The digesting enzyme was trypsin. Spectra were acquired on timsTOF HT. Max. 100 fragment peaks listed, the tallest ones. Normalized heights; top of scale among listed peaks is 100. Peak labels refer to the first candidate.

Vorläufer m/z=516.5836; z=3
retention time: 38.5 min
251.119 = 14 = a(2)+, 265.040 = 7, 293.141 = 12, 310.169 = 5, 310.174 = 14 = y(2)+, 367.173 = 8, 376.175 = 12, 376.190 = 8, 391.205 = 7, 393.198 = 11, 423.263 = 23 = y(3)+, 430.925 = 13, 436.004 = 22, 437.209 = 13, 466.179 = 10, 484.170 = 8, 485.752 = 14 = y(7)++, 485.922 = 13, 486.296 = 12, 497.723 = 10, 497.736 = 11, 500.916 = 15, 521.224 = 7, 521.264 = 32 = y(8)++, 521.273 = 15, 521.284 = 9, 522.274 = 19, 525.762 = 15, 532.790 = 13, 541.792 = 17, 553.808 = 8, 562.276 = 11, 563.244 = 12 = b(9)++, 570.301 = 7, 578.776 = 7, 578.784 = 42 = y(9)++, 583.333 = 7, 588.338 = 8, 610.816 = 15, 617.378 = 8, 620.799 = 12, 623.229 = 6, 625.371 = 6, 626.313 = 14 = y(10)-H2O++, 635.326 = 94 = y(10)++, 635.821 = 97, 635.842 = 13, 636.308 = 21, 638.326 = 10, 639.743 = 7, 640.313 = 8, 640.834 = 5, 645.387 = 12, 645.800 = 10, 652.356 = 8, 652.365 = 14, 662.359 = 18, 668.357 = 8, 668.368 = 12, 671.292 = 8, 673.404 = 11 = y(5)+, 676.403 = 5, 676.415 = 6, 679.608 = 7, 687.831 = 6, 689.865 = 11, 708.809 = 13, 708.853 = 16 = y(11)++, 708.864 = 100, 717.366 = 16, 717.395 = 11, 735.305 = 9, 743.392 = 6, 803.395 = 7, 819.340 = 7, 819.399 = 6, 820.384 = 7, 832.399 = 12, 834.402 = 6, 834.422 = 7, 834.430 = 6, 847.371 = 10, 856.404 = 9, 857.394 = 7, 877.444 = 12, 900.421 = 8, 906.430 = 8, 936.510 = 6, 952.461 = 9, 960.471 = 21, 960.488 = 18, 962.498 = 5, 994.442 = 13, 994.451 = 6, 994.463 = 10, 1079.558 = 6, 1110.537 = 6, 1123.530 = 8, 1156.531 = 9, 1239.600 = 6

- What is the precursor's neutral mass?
  1546.729 Da, obtained as 3 × (m/z − 1.00728).

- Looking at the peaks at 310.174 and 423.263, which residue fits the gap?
  Delta = 113.089; match: leucine or isoleucine (L/I) (residue mass 113.084).

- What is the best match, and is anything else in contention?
  MFIDAHC[Carbamidomethyl]HLIYK
Probability: 0.99
Competing matches: none close